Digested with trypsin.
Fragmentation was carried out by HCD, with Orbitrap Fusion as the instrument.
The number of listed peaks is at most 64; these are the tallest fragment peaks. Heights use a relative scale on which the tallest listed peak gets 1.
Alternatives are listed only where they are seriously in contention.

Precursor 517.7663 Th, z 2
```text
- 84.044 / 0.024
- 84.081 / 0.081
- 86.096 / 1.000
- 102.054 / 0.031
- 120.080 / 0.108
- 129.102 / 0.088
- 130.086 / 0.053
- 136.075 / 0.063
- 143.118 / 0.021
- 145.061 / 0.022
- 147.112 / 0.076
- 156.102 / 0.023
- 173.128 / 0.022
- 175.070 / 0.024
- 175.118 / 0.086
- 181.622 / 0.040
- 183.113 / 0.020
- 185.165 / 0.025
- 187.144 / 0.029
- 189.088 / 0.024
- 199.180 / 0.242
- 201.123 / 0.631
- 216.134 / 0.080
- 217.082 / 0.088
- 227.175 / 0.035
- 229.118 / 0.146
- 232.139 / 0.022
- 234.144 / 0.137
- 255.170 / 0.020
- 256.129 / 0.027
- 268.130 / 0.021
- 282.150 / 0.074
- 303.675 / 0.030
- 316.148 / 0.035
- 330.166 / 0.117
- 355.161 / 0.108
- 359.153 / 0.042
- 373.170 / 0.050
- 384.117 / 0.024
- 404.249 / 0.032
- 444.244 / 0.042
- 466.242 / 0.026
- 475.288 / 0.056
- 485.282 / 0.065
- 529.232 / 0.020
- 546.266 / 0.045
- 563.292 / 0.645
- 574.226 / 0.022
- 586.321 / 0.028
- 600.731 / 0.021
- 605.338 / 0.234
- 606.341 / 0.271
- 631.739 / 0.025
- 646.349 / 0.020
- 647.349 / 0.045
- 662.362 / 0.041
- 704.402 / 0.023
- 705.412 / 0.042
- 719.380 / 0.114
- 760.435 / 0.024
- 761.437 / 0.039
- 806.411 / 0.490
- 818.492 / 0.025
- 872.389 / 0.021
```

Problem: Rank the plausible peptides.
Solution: DISGVPFGSR
Estimated probability: 0.99

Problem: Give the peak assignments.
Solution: 175.12 -> y_1, 466.24 -> y_4, 563.29 -> y_5, 282.15 -> y_5²⁺, 662.36 -> y_6, 719.38 -> y_7, 806.41 -> y_8, 229.12 -> b_2, 316.15 -> b_3, 373.17 -> b_4, 546.27 -> y_5-NH3, 355.16 -> b_4-H2O, 201.12 -> a_2, 145.06 -> SG internal, 86.10 -> Imm-L/I, 120.08 -> Imm-F

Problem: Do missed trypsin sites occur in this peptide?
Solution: None.

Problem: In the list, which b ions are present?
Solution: b2, b3 and b4.

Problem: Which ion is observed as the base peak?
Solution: The signal at m/z 86.096 is annotated Imm-L/I: the immonium ion of leucine or isoleucine.